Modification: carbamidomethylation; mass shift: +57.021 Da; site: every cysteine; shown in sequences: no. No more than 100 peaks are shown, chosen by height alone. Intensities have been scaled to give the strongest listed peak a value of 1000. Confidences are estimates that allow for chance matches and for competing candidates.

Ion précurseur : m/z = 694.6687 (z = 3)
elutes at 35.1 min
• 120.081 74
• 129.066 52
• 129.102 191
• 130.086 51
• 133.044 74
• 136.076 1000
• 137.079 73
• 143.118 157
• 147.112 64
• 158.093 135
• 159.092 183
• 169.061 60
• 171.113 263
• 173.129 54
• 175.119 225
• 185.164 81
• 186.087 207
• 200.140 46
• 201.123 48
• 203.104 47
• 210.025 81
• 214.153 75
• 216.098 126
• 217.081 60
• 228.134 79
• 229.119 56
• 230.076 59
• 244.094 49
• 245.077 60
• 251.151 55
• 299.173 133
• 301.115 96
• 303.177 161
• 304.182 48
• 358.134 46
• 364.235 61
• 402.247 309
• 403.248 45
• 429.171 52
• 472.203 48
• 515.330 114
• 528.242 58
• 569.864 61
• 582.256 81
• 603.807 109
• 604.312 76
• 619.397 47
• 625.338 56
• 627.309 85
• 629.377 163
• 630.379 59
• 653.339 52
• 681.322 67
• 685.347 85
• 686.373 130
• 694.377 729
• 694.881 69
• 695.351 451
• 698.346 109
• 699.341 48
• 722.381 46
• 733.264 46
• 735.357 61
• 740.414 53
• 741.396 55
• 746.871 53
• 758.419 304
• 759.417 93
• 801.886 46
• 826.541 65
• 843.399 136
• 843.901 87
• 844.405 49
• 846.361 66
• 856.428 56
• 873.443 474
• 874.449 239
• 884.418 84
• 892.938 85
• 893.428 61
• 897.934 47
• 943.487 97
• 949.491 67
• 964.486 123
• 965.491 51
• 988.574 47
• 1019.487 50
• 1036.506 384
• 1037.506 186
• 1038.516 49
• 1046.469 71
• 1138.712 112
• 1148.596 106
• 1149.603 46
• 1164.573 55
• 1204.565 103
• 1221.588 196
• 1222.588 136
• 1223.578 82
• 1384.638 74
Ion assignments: 175.119 [y_1] | 303.177 [y_2] | 402.247 [y_3] | 515.330 [y_4] | 629.377 [y_5] | 758.419 [y_6] | 873.443 [y_7] | 1036.506 [y_8] | 1164.573 [y_9] | 1221.588 [y_10] | 1384.638 [y_11] | 171.113 [b_2] | 627.309 [b_7] | 698.346 [b_8] | 158.093 [y_1-17] | 741.396 [y_6-17] | 1019.487 [y_8-17] | 1204.565 [y_10-17] | 681.322 [b_8-17] | 843.399 [b_9-18] | 143.118 [a_2] | 129.066 [int. GA] | 186.087 [int. AN] | 200.140 [int. NL-28] | 216.098 [int. EN-28] | 217.081 [int. DE-28] | 228.134 [int. NL] | 230.076 [int. ND] | 244.094 [int. EN] | 245.077 [int. DE] | 299.173 [int. AVGA] | 301.115 [int. AND] | 358.134 [int. GAND] | 472.203 [int. DENL] | 136.076 [immonium Y] | 137.079 [immonium Y iso1] | 304.182 [y_2 iso1] | 403.248 [y_3 iso1] | 630.379 [y_5 iso1] | 759.417 [y_6 iso1] | 844.405 [b_9-18 iso1] | 874.449 [y_7 iso1] | 1037.506 [y_8 iso1] | 1038.516 [y_8 iso2] | 1222.588 [y_10 iso1]
Candidates, best first:
- VAVGANDAYGQYDENLVQR (prob. 99%)
Modified residues: none
Chemical formula: C89H136N26O32
Precursor mass error: +1.4 ppm
Explained intensity: 57%
Cleavages seen: 13 of 18
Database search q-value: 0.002
Protein match: FKBP-type peptidyl-prolyl cis-trans isomerase SlyD (slyD, P0A9L1)
Position in protein: 60-78
Taxon: Escherichia coli
Measured neutral mass: 2080.984 Da

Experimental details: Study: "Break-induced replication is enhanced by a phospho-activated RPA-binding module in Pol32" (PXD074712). Organisms in this study: Escherichia coli and Saccharomyces cerevisiae. Experimental condition: material: recombinant Trx-Pol32 RBM (aa 248-264) fusion protein expressed in E. coli; treatment: in vitro kinase reaction with TAP-tagged Cdc7. Proteins were proteolysed with trypsin. Fragment spectra were generated by HCD and measured on Orbitrap Exploris 480.